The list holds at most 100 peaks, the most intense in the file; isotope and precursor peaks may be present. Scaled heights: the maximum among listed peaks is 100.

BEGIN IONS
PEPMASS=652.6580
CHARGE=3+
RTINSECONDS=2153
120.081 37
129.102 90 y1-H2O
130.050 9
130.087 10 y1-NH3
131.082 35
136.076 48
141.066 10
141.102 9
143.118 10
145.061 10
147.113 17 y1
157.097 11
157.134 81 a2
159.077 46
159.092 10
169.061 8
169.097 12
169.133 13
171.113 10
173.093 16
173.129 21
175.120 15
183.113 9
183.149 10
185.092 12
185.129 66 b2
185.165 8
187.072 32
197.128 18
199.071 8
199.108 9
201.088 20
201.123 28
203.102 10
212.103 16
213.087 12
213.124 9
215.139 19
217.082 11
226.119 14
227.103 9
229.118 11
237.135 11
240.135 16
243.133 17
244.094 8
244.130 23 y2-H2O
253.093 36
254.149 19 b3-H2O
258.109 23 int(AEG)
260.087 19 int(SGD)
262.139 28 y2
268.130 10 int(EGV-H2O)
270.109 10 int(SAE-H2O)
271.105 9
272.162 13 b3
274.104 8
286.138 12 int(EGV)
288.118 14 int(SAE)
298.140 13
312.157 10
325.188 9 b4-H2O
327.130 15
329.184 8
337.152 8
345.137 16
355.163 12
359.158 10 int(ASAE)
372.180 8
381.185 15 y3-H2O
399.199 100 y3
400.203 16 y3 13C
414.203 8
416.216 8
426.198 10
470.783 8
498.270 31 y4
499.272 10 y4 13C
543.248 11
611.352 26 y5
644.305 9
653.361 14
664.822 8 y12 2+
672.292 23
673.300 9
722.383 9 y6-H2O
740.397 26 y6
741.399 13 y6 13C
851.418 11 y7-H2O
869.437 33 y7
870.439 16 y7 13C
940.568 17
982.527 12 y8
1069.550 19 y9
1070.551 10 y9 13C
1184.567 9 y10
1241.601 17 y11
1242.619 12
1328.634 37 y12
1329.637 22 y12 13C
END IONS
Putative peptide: IASAEGVSGDSLEELVHDK
Certainty: very strong, 99%
Elemental formula: C82H134N22O33; Mass error: +1.9 ppm; Bonds covered: 14 of 18; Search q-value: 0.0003; Residues the ladder does not order: I1-A2, A4-V7

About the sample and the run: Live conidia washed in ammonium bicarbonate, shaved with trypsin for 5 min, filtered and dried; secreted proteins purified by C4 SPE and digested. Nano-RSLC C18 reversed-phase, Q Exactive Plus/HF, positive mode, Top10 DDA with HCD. Experimental condition: organism: Alternaria alternata; material: resting conidia. Proteolysis was carried out with trypsin.